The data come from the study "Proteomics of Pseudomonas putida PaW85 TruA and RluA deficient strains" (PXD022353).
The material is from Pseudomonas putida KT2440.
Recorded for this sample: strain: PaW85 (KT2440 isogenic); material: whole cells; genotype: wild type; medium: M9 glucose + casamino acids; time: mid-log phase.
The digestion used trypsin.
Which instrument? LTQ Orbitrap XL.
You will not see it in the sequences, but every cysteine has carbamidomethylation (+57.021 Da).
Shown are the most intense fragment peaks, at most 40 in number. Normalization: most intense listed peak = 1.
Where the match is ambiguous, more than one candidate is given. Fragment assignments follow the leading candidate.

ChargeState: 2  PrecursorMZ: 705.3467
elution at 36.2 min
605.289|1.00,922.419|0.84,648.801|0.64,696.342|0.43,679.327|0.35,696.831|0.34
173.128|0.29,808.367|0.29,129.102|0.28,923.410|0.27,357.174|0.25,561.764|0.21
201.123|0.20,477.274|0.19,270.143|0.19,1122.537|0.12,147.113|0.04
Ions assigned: 147.113 (y1) | 477.274 (y4) | 679.327 (y6) | 808.367 (y7) | 922.419 (y8) | 1122.537 (y10) | 561.764 (y10(2+)) | 605.289 (y11(2+)) | 648.801 (y12(2+)) | 201.123 (b2) | 129.102 (y1-H2O) | 270.143 (b3-H2O) | 357.174 (b4-H2O) | 173.128 (a2) | 696.342 (precursor-H2O(2+)) | 696.831 (precursor-NH3(2+))
Match: LSSSLNESDRSSK (confidence 0.99)
Calculated mass: 1408.6794 Da | Mass error: -0.4 ppm | Share of listed intensity explained: 95% | Bond coverage: 8 of 12 | From protein: ATP-binding protein (PP_3988, Q88FU4) | Organism: Pseudomonas putida | Precursor neutral mass: 1408.679 Da | Residues the ladder does not order: S4-L5, S8-D9, R10-S12